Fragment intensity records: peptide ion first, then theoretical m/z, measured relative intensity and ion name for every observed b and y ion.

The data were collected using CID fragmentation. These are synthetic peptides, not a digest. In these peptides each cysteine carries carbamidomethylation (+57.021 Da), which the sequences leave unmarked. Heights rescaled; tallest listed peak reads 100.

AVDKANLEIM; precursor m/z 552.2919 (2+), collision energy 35
171.113/2 "b2"; 243.140/2 "b5 2+"; 263.142/27 "y2";
286.140/1 "b3"; 356.703/2 "b7 2+"; 392.185/11 "y3";
414.235/5 "b4"; 421.224/15 "b8 2+"; 477.766/65 "b9 2+";
485.272/4 "b5"; 505.269/8 "y4"; 516.773/1 "y9 2+";
599.315/9 "b6"; 619.312/3 "y5"; 690.349/2 "y6";
712.399/27 "b7"; 818.444/1 "y7"; 841.441/100 "b8";
933.471/15 "y8"; 954.525/76 "b9"

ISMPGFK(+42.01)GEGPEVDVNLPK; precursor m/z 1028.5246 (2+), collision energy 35
471.293/2 "y4"; 570.361/4 "y5"; 685.388/6 "y6";
784.456/2 "y7"; 785.909/5 "y14 2+"; 803.412/7 "b7";
862.946/100 "y16 2+"; 928.467/31 "y17 2+"; 971.983/4 "y18 2+";
989.476/6 "b9"; 1010.552/9 "y9"; 1046.498/1 "b10";
1067.573/17 "y10"; 1196.616/4 "y11"; 1253.637/28 "y12";
1272.593/1 "b12"; 1371.661/4 "b13"; 1423.743/9 "y13";
1486.688/2 "b14"; 1570.811/1 "y14"; 1585.757/2 "b15";
1627.833/1 "y15"; 1699.800/1 "b16"; 1724.885/2 "y16";
1812.884/6 "b17"

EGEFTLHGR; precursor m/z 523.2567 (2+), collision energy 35
175.119/8 "y1"; 187.071/4 "b2"; 232.140/61 "y2";
292.169/4 "y5 2+"; 316.114/17 "b3"; 365.703/24 "y6 2+";
369.199/100 "y3"; 430.225/21 "y7 2+"; 458.735/64 "y8 2+";
463.182/5 "b4"; 482.283/73 "y4"; 564.230/6 "b5";
583.331/76 "y5"; 677.314/6 "b6"; 730.399/58 "y6";
814.373/30 "b7"; 859.442/4 "y7"; 871.394/4 "b8";
916.464/1 "y8"

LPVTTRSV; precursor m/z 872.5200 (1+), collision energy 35
310.213/8 "b3"; 361.219/6 "y3"; 411.260/13 "b4";
462.267/12 "y4"; 512.308/8 "b5"; 563.315/19 "y5";
662.383/11 "y6"; 668.409/100 "b6"; 755.441/49 "b7";
759.436/9 "y7"

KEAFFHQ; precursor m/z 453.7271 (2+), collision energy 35
147.076/26 "y1"; 258.145/6 "b2"; 284.135/20 "y2";
289.640/1 "y4 2+"; 312.163/4 "b5 2+"; 325.158/1 "y5 2+";
329.182/5 "b3"; 380.692/26 "b6 2+"; 389.680/32 "y6 2+";
431.204/32 "y3"; 476.250/8 "b4"; 578.272/14 "y4";
623.319/16 "b5"; 649.309/54 "y5"; 760.378/100 "b6";
778.352/92 "y6"

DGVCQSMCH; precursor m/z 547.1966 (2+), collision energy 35
156.077/7 "y1"; 173.056/3 "b2"; 267.594/1 "y4 2+";
272.124/21 "b3"; 316.107/14 "y2"; 331.623/1 "y5 2+";
411.638/68 "y6 2+"; 432.155/28 "b4"; 447.148/30 "y3";
461.172/35 "y7 2+"; 489.683/42 "y8 2+"; 534.180/76 "y4";
560.213/10 "b5"; 647.245/14 "b6"; 662.238/40 "y5";
778.286/7 "b7"; 822.269/100 "y6"; 921.338/5 "y7";
938.316/14 "b8"

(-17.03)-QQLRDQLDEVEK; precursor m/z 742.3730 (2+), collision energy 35
240.098/5 "b2"; 276.155/4 "y2"; 353.182/3 "b3";
375.224/100 "y3"; 376.688/13 "b6 2+"; 430.722/5 "y7 2+";
433.230/3 "b7 2+"; 488.235/18 "y8 2+"; 490.743/21 "b8 2+";
504.266/5 "y4"; 509.283/4 "b4"; 555.265/9 "b9 2+";
566.286/6 "y9 2+"; 604.799/28 "b10 2+"; 619.293/44 "y5";
622.828/46 "y10 2+"; 624.310/24 "b5"; 669.320/30 "b11 2+";
686.857/25 "y11 2+"; 732.377/20 "y6"; 752.369/4 "b6";
860.436/10 "y7"; 865.453/25 "b7"; 975.463/12 "y8";
980.480/43 "b8"; 1109.522/77 "b9"; 1131.564/2 "y9";
1208.591/5 "b10"; 1337.633/8 "b11"

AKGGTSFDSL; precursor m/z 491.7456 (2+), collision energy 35
200.139/30 "b2"; 219.134/46 "y2"; 251.635/2 "b6 2+";
257.161/3 "b3"; 314.182/4 "b4"; 325.169/1 "b7 2+";
334.161/21 "y3"; 382.682/8 "b8 2+"; 415.230/25 "b5";
426.198/38 "b9 2+"; 456.227/23 "y9 2+"; 481.229/13 "y4";
502.262/19 "b6"; 568.261/20 "y5"; 649.330/61 "b7";
669.309/11 "y6"; 726.330/3 "y7"; 764.357/100 "b8";
783.352/76 "y8"; 851.389/100 "b9"; 911.447/3 "y9"

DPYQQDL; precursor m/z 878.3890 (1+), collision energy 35
375.187/9 "y3"; 376.150/19 "b3"; 503.246/14 "y4";
504.209/68 "b4"; 632.267/89 "b5"; 666.309/20 "y5";
747.294/100 "b6"; 763.362/8 "y6"

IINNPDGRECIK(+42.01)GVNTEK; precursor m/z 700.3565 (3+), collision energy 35
227.175/6 "b2"; 246.127/2 "y4 2+"; 276.155/1 "y2";
324.172/1 "y6 2+"; 341.218/6 "b3"; 377.203/2 "y3";
409.224/5 "y7 2+"; 440.735/42 "b8 2+"; 455.261/9 "b4";
465.766/3 "y8 2+"; 491.246/7 "y4"; 545.782/3 "y9 2+";
552.314/4 "b5"; 585.272/10 "b10 2+"; 590.314/3 "y5";
610.303/2 "y10 2+"; 641.814/4 "b11 2+"; 647.336/25 "y6";
667.341/8 "b6"; 688.354/23 "y11 2+"; 716.864/8 "y12 2+";
724.362/1 "b7"; 726.867/6 "b12 2+"; 755.378/3 "b13 2+";
774.378/6 "y13 2+"; 804.912/7 "b14 2+"; 817.441/12 "y7";
822.904/68 "y14 2+"; 861.933/3 "b15 2+"; 880.464/22 "b8";
912.457/2 "b16 2+"; 930.525/5 "y8"; 936.947/100 "y16 2+";
976.978/4 "b17 2+"; 993.489/4 "y17 2+"; 1090.556/2 "y9";
1169.537/1 "b10"; 1282.621/1 "b11"

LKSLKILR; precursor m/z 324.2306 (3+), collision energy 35
175.119/7 "y1"; 201.147/16 "y3 2+"; 242.186/6 "b2";
265.195/7 "y4 2+"; 285.702/10 "b5 2+"; 288.203/33 "y2";
329.218/3 "b3"; 342.244/6 "b6 2+"; 365.253/100 "y6 2+";
401.287/39 "y3"; 429.300/84 "y7 2+"; 442.302/5 "b4";
529.382/8 "y4"; 570.397/8 "b5"; 729.498/1 "y6"